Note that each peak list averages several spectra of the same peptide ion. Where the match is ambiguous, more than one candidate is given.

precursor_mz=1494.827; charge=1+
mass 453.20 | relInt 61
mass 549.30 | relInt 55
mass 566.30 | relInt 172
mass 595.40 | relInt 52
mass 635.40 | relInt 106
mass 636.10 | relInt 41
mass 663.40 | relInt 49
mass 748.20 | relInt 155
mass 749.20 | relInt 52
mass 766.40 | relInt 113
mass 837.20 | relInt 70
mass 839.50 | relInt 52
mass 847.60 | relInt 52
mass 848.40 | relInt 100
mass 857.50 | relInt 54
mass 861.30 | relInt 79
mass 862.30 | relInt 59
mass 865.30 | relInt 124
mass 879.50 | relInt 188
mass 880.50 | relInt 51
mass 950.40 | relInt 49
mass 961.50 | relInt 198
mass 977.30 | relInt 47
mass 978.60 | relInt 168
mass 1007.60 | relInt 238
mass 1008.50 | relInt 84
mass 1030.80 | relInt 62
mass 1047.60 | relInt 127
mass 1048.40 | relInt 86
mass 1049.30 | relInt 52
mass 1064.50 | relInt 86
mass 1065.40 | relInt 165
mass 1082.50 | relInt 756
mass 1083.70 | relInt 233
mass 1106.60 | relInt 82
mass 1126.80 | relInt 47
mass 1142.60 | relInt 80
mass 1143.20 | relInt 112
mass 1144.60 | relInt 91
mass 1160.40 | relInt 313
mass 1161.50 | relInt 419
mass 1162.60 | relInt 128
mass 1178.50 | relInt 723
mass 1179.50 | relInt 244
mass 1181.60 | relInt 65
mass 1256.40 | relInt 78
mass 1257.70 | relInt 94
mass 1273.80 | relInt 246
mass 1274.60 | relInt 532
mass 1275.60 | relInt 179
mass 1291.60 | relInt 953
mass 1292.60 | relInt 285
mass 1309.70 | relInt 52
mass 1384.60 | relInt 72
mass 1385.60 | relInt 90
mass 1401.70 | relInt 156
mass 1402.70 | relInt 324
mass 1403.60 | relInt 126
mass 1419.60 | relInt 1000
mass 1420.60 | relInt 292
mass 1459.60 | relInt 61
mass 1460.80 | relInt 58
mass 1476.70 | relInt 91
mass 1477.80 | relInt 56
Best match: ANQVPQQVLSLLQG - 0.99
Mods: none | Elemental formula: C65H111N19O21 | Matched intensity: 68% | Bond coverage: 8 of 13 | Source protein: Flagellin (fliC, P04949) | Protein positions: 485-498 | Residues the ladder does not order: A1-Q3, P5-Q7, L9-S10
Peak labels:
- 748.20: b7-H2O
- 749.20: b7-H2O 13C
- 766.40: b7
- 865.30: b8
- 1064.50: y10-H2O
- 1065.40: b10
- 1082.50: y10
- 1083.70: y10 13C
- 1160.40: b11-H2O
- 1161.50: b11-NH3
- 1162.60: b11-NH3 13C
- 1178.50: b11
- 1179.50: b11 13C
- 1181.60: y11
- 1274.60: b12-NH3
- 1275.60: b12-NH3 13C
- 1291.60: b12
- 1292.60: b12 13C
- 1401.70: b13-H2O
- 1402.70: b13-NH3
- 1403.60: b13-NH3 13C
- 1419.60: b13
- 1420.60: b13 13C
- 1476.70: p-H2O

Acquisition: Sampled organism(s): Escherichia coli. The experiment used CID for fragmentation. Fragment m/z values are accurate only to about 0.5.